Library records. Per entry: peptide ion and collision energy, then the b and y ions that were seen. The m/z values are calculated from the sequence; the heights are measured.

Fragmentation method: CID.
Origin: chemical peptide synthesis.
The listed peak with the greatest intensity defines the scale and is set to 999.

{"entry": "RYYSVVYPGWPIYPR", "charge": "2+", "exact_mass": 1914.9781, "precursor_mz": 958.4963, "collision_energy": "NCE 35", "mzs": [985.525,931.467,1271.621,1148.589,1247.657,1759.884,645.372,1644.821,768.404,1481.758,1085.542,1596.821,1346.726,1433.758,669.336,822.914,831.451,888.473,684.840,570.267,624.332,741.382,435.235,636.314,1741.874,871.440,466.237,483.235,880.446,548.319,1368.674,320.172,798.914,1028.520,717.382,272.172,543.274,493.266], "intensities": [999,830,723,582,447,447,383,326,318,281,256,249,186,164,119,115,108,103,96,81,77,73,68,63,62,42,40,34,33,31,26,25,24,24,20,18,17,16], "ion": ["y8","b7","b10","y9","y10","y14","y5","b13","b6","b12","b9","y13","y11","y12","b5","b13(2+)","y6","y7","b11(2+)","b4","y10(2+)","b12(2+)","y3","b10(2+)","b14","b14(2+)","b7(2+)","b3","y14(2+)","y4","b11","b2","y13(2+)","b8","y12(2+)","y2","b9(2+)","y8(2+)"]}

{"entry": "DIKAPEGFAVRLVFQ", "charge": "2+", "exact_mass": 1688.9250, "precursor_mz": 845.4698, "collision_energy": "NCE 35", "mzs": [1262.689,787.956,731.414,1333.726,428.250,1036.594,772.435,662.398,1396.795,832.504,698.901,631.848,667.367,294.145,761.467,979.572,654.346,1028.541,1165.636,357.213,1184.642,649.367,1297.726,1543.863,929.473,506.297,858.436,592.825,711.367,1461.821,393.213,525.303,583.322,356.187,465.240,490.290], "intensities": [999,529,289,279,228,129,101,87,75,65,63,62,59,46,44,31,28,27,27,26,22,18,15,14,13,10,10,8,8,8,8,4,3,1,1,1], "ion": ["y11","y14(2+)","y13(2+)","y12","b4","y9","b14(2+)","y5","b13","y7","b13(2+)","y11(2+)","y12(2+)","y2","y6","y8","b6","b10","y10","b3","b11","b12(2+)","b12","b14","b9","y4","b8","b11(2+)","b7","y13","y3","b5","y10(2+)","b7(2+)","b9(2+)","y8(2+)"]}

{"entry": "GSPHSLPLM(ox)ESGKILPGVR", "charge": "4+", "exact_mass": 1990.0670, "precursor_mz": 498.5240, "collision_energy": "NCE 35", "mzs": [428.262,471.603,725.872,528.314,521.945,601.832,706.900,782.414,782.525,214.634,468.734,616.345,463.793,669.330,484.250,395.216,401.557,573.303,579.289,658.374,331.209,654.430,533.255,789.425,446.555,420.277,338.674,576.771,554.296,541.346,290.148,583.994,271.176,466.204,645.356,379.172,605.282,175.119,509.297,606.326,936.461,327.719,676.341,538.308,145.061,806.958,274.187,391.766,859.451,763.442,439.252,1152.535,839.546,1209.557,166.108,242.114,309.531,190.090,967.530], "intensities": [999,632,615,398,396,336,258,256,256,246,184,181,159,151,146,127,118,116,115,106,92,59,57,56,55,49,47,43,32,30,26,26,25,25,23,23,19,17,15,14,10,10,10,8,7,7,7,6,6,5,5,4,4,3,3,3,2,1,1], "ion": ["y4","y13(3+)","b14(2+)","y10(2+)","b15(3+)","y11(2+)","y13(2+)","b15(2+)","y7","y4(2+)","b9(2+)","y17(3+)","y9(2+)","b13(2+)","b14(3+)","b8(2+)","y11(3+)","b17(3+)","b6","y12(2+)","y3","y6","b10(2+)","b8","b13(3+)","y8(2+)","b7(2+)","b11(2+)","b16(3+)","y5","b6(2+)","y16(3+)","y5(2+)","b5","y18(3+)","b4","b12(2+)","y1","y14(3+)","b18(3+)","b9","y6(2+)","b7","y15(3+)","b2","y15(2+)","y2","y7(2+)","b17(2+)","y14(2+)","y12(3+)","b11","y8","b12","y3(2+)","b3","y9(3+)","b4(2+)","y18(2+)"]}

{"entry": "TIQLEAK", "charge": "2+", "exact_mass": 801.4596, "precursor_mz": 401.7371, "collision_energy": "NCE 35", "mzs": [588.335,215.139,460.277,343.198,218.150,585.324,347.193,294.671,456.282,351.213,656.361,147.113,701.419], "intensities": [999,276,97,54,53,30,22,22,15,12,12,7,6], "ion": ["y5","b2","y4","b3","y2","b5","y3","y5(2+)","b4","y6(2+)","b6","y1","y6"]}

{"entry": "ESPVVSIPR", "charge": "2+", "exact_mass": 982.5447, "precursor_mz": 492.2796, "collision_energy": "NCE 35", "mzs": [472.288,384.242,272.172,385.256,571.356,767.477,512.271,413.203,712.388,217.082,599.304,670.425,175.119,427.758,314.135,809.440,854.509,286.182], "intensities": [999,803,426,217,214,86,58,29,24,23,20,17,15,7,7,3,1,1], "ion": ["y4","y7(2+)","y2","y3","y5","y7","b5","b4","b7","b2","b6","y6","y1","y8(2+)","b3","b8","y8","y5(2+)"]}

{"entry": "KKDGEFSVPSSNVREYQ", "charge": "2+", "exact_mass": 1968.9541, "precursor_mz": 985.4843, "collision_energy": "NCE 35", "mzs": [1079.512,891.457,912.450,921.437,1598.745,1265.612,1412.680,830.918,1178.580,705.357,1713.771,558.288,792.389,895.427,372.224,808.395,595.283,766.397,857.389,694.352,540.259,1375.685,688.346,1162.574,1276.617,1541.723,1075.542,771.365,429.246,310.140,1531.786,1823.892,1660.829,1841.866,446.232,633.310,581.791,439.182,538.275,982.459], "intensities": [999,488,263,249,126,113,106,77,77,69,62,45,39,37,31,28,26,26,15,14,14,14,13,11,10,9,8,6,4,4,3,2,2,2,1,1,1,1,1,1], "ion": ["y9","b8","b16(2+)","y16(2+)","y14","y11","y12","b15(2+)","y10","b6","y15","b5","b7","y7","b3","y6","y4","b14(2+)","y15(2+)","y5","y9(2+)","b13","b13(2+)","b11","b12","y13","b10","y13(2+)","b4","y2","b14","b16","b15","y16","b8(2+)","y11(2+)","b11(2+)","y3","b10(2+)","y8"]}

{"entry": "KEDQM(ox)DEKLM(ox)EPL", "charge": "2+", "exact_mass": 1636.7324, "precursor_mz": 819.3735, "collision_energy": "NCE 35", "mzs": [755.326,705.300,763.293,875.454,1409.592,892.335,746.412,1020.430,373.172,1280.550,1133.514,753.826,1265.575,648.266,990.481,1380.602,618.317,1137.517,505.233,358.197,229.155,1509.645,567.261,501.230,258.145,633.291,438.231,446.671,569.262,495.744], "intensities": [999,889,832,597,556,369,363,327,289,273,236,197,185,137,117,116,103,93,82,73,66,62,61,53,34,32,11,7,4,2], "ion": ["y12(2+)","b11(2+)","b6","y7","b11","b7","y6","b8","b3","b10","b9","b12(2+)","y10","b5","y8","y11","y5","y9","y4","y3","y2","y12","b9(2+)","b4","b2","y10(2+)","y7(2+)","b7(2+)","y9(2+)","y8(2+)"]}

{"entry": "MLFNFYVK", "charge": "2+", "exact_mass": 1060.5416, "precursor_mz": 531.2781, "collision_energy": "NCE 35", "mzs": [817.424,245.132,670.356,930.508,409.216,409.245,246.181,392.200,556.313,465.758,915.443,816.375,506.243,653.312,335.682], "intensities": [999,232,128,125,75,75,46,45,38,35,31,27,14,13,1], "ion": ["y6","b2","y5","y7","y6(2+)","y3","y2","b3","y4","y7(2+)","b7","b6","b4","b5","y5(2+)"]}

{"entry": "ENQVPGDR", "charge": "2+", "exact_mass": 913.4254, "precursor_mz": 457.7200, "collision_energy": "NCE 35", "mzs": [444.220,471.220,543.289,372.151,671.347,347.167,244.093,393.199,336.177,568.273,175.119,272.148,740.321,290.146,625.294,785.390,222.614], "intensities": [999,100,81,50,41,23,22,21,17,14,12,9,6,5,4,3,2], "ion": ["y4","b4","y5","b3","y6","y3","b2","y7(2+)","y6(2+)","b5","y1","y5(2+)","b7","y2","b6","y7","y4(2+)"]}

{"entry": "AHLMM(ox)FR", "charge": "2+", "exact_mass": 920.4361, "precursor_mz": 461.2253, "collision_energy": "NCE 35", "mzs": [713.347,209.103,600.263,322.187,425.707,453.228,469.223,747.332,175.119,374.169,227.118,357.177,850.406], "intensities": [999,579,425,332,289,165,55,18,17,16,8,5,2], "ion": ["y5","b2","y4","y2","y6(2+)","b4","y3","b6","y1","b6(2+)","b4(2+)","y5(2+)","y6"]}

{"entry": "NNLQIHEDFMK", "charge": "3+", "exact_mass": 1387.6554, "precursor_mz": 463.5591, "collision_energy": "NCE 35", "mzs": [580.792,524.250,637.814,229.093,403.679,669.291,342.177,425.214,425.222,540.249,482.728,621.782,147.113,460.221,213.114,806.350,335.149,583.320,556.262,919.434,360.693,470.236,1111.517,278.153,720.379,964.448,1047.493], "intensities": [999,380,363,200,198,181,83,49,49,32,24,22,20,20,17,12,11,10,9,8,7,5,3,3,2,1,1], "ion": ["y9(2+)","y8(2+)","y10(2+)","b2","y6(2+)","y5","b3","b7(2+)","y3","y4","b8(2+)","b10(2+)","y1","y7(2+)","y3(2+)","y6","y5(2+)","b5","b9(2+)","y7","b6(2+)","b4","b9","y2","b6","b8","y8"]}

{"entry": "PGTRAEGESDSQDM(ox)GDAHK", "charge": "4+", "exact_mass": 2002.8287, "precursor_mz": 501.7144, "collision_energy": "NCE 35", "mzs": [665.779,636.266,527.257,544.236,337.650,789.320,608.265,399.691,674.293,619.915,395.163,483.267,603.738,470.236,443.207,612.310,617.259,355.209,798.374,696.770,412.230,560.222,459.193,825.321,464.849,885.406,284.172,860.839,668.260,583.576,1000.433,669.331,147.113,264.132,335.475,155.081,206.619,739.297,917.378,256.129,402.828,157.417,874.861,531.542,235.622,178.108,502.709,953.895,796.810,1004.410,1330.551,761.292,1087.465,767.807,176.424], "intensities": [999,783,545,482,438,354,332,327,317,310,302,241,226,219,217,212,204,181,95,77,74,72,71,70,62,53,48,41,38,38,36,35,35,29,28,23,22,16,15,12,11,11,11,11,10,10,8,7,7,6,5,4,3,2,2], "ion": ["b13(2+)","y18(3+)","y5","b11(2+)","y6(2+)","y7","b12(2+)","b8(2+)","y6","b18(3+)","y7(2+)","b5","y11(2+)","y4","b9(2+)","b6","y17(3+)","y3","b8","y13(2+)","b4","y10(2+)","y8(2+)","b16(2+)","y13(3+)","b9","y2","b17(2+)","y12(2+)","y16(3+)","b10","b7","y1","y5(2+)","y9(3+)","b2","b4(2+)","b14(2+)","y8","b3","y11(3+)","y4(3+)","y16(2+)","y15(3+)","y4(2+)","y3(2+)","y9(2+)","y18(2+)","y15(2+)","y9","b13","y14(2+)","b11","b15(2+)","y5(3+)"]}